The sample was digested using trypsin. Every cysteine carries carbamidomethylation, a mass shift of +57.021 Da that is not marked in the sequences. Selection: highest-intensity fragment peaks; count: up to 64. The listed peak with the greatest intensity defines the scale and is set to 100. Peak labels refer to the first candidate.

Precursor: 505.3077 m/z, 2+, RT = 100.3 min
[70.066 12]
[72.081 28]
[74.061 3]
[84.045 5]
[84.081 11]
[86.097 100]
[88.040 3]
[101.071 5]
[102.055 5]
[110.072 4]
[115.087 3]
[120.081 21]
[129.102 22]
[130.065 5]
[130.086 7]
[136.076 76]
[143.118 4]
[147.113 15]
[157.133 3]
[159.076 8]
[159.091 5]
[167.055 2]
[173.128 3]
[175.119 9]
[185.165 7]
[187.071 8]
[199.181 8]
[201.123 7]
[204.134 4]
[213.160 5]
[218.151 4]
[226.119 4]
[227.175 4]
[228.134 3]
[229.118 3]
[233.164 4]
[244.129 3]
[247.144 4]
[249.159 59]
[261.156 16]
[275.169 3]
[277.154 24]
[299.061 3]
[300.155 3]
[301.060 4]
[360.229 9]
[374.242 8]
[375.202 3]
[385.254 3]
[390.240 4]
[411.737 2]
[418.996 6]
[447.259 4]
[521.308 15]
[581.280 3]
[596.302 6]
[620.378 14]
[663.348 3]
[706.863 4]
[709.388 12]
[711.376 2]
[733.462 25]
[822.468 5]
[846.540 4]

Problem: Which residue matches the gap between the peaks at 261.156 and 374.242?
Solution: Gap 113.086: leucine or isoleucine (L/I), residue mass 113.084.

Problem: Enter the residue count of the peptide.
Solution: Peptide length = 8 residues.

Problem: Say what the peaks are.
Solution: 147.113 (y1); 261.156 (y2); 374.242 (y3); 521.308 (y4); 620.378 (y5); 733.462 (y6); 846.540 (y7); 277.154 (b2); 390.240 (b3); 129.102 (y1-18); 130.086 (y1-17); 244.129 (y2-17); 249.159 (a2); 185.165 (internal IV-28); 199.181 (internal II-28); 213.160 (internal IV); 227.175 (internal II); 228.134 (internal LN); 247.144 (internal VF); 360.229 (internal IVF); 375.202 (internal FLN); 72.081 (imm V); 84.081 (imm K-17); 86.097 (imm L/I); 120.081 (imm F); 136.076 (imm Y)

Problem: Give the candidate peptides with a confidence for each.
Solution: YIIVFLNK
Reliability: very high, 99%

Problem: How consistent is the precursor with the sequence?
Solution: Theoretical m/z 505.3077; mass error 0.0 ppm.